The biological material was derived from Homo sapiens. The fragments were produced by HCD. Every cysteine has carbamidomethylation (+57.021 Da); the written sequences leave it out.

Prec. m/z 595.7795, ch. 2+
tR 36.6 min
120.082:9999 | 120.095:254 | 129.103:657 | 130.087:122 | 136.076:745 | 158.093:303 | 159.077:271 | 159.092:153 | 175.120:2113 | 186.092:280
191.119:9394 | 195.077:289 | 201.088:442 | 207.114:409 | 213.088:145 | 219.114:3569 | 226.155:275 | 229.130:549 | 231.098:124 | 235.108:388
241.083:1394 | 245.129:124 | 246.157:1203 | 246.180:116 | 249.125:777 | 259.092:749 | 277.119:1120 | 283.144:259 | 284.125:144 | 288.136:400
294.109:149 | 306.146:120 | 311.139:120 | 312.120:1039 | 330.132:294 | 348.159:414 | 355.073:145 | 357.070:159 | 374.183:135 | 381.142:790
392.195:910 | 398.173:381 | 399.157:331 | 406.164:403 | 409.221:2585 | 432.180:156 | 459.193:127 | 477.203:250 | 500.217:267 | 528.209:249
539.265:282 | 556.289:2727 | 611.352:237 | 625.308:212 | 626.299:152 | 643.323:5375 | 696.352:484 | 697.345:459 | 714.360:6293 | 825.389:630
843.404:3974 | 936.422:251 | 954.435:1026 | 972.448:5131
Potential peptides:
#1 AFEEASFYAR (prob. 0.99)
Modifications: none; Elemental formula: C55H75N13O17; Calculated monoisotopic mass: 1189.5404 Da; Share of listed intensity explained: 92%; Protein match: Histone-lysine N-methyltransferase SMYD1 (SMYD1, Q8NB12); Location: 366-375; Protein's organism: Homo sapiens; Observed mass: 1189.544 Da; Order not shown by the fragments: A1-F2
Peaks accounted for: imm(F) at 120.082, imm(Y) at 136.076, y1-NH3 at 158.093, int AS at 159.077, y1 at 175.120, a2 at 191.119, int EA at 201.088, int SF-CO at 207.114, b2 at 219.114, y2-NH3 at 229.130, int EE-CO at 231.098, int SF at 235.108, int EE-H2O at 241.083, y2 at 246.157, int FE-CO at 249.125, int EE at 259.092, int FE at 277.119, int FY-CO at 283.144, int ASF-H2O at 288.136, int ASF at 306.146, int FY at 311.139, int EEA-H2O at 312.120, int EEA at 330.132, b3 at 348.159, y3-NH3 at 392.195, int SFY at 398.173, int FEE at 406.164, y3 at 409.221, b4-H2O at 459.193, b4 at 477.203, y4-NH3 at 539.265, y4 at 556.289, y5-H2O at 625.308, y5-NH3 at 626.299, y5 at 643.323, y6-H2O at 696.352, y6 at 714.360, y7-H2O at 825.389, y7 at 843.404, y8-H2O at 954.435, y8 at 972.448